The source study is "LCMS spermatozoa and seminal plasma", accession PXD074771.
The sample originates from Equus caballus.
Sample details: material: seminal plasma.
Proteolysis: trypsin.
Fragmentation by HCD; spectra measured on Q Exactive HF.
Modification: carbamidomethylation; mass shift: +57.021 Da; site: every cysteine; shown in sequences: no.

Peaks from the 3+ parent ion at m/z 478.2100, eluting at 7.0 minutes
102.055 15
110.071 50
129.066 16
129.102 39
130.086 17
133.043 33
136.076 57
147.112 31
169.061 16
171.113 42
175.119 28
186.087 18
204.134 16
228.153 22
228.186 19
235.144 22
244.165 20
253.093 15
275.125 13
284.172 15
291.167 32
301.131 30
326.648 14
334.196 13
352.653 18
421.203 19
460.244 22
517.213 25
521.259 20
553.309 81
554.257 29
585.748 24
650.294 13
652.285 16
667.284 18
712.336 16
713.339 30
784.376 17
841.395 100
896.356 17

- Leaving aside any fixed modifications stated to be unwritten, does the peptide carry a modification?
  No reportable modification.

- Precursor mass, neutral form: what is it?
  1431.608 Da, where the mass equals 3 times (m/z − 1.00728).

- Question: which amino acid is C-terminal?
  Lysine (K)

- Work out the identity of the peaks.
  y1 +K	147.11
y2 +G	204.13
y3 +S	291.17
y5 +TE	521.26
y6 +E	650.29
y8 +DM	896.36
y9++ +H	517.21
y10++ +H	585.75
y11++ +Y	667.28
b5	652.29
b5++	326.65
y1-H2O	129.10
y1-NH3	130.09
a2	235.14
E immonium	102.06
H immonium	110.07
Y immonium	136.08

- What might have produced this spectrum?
  VYHHDMETESGK (99%)

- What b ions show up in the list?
  b5.

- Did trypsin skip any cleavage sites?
  The peptide contains none.

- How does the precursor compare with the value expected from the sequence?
  Calculated m/z: 478.2102; error: -0.5 ppm.

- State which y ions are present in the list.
  y1, y2, y3, y5, y6, y8, y9, y10 and y11.